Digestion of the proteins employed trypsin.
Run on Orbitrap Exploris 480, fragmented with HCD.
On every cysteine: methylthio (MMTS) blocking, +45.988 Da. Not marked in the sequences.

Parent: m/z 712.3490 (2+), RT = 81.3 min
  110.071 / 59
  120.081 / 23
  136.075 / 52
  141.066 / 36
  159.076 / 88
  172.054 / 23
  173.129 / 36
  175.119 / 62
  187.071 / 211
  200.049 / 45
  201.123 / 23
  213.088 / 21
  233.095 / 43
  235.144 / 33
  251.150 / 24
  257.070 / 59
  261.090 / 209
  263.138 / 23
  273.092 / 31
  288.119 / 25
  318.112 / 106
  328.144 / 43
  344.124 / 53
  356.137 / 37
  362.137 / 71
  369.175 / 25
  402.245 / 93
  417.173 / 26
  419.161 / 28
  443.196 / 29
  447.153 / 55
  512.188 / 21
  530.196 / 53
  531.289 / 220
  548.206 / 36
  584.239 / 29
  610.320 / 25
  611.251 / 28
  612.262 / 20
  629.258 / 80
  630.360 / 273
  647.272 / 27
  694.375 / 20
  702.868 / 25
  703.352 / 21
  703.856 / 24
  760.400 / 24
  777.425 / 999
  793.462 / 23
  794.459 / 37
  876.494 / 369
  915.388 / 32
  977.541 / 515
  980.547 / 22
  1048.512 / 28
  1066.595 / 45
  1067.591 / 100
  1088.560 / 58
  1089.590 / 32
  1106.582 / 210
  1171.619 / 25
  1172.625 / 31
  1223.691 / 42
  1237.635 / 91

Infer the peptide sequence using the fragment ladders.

The neutral mass is 1422.683 Da for the 2+ precursor at m/z 712.3490.

The y ions, taken from the C-terminus, build up from water plus a proton (19.018):
y1 175.119: +156.101 = R
y3 402.245: +227.126 = perhaps A + R, or L/I + N, or Q + V (order unknown)
y4 531.289: +129.044 = E
y5 630.360: +99.071 = V
y6 777.425: +147.065 = F
y7 876.494: +99.069 = V
y8 977.541: +101.047 = T
y9 1106.582: +129.041 = E
y10 1237.635: +131.053 = M
From: last y ion; to: whole peptide (MH+); difference: 186.06 = perhaps A + D, or E + G (order unknown)

The b series is read from the N-terminus and starts from a proton (1.007):
b ion 187.071: +186.064 = perhaps W, or A + D, or E + G (order unknown)
b ion 318.112: +131.041 = M
b ion 447.153: +129.041 = E
b ion 548.206: +101.053 = T
b ion 647.272: +99.066 = V

That gives [186.064 Da]METVFVE[227.126 Da]R; these steps do not settle the rest.

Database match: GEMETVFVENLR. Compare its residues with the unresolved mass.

186.064 Da is GE, whose residues add up to 186.064.
227.126 Da is NL, whose residues add up to 227.127.
Total: 1422.681 Da calculated, 1422.683 Da from the precursor.

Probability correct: 0.99
Ion assignments:
120.081 Imm-F
159.076 a2
173.129 int TV-CO
175.119 y1
187.071 b2
201.123 int TV
233.095 int EM-CO
261.090 int EM
318.112 b3
362.137 int MET
402.245 y3
419.161 a4
447.153 b4
530.196 b5-H2O
531.289 y4
548.206 b5
629.258 b6-H2O
630.360 y5
647.272 b6
760.400 y6-NH3
777.425 y6
876.494 y7
977.541 y8
1106.582 y9
1237.635 y10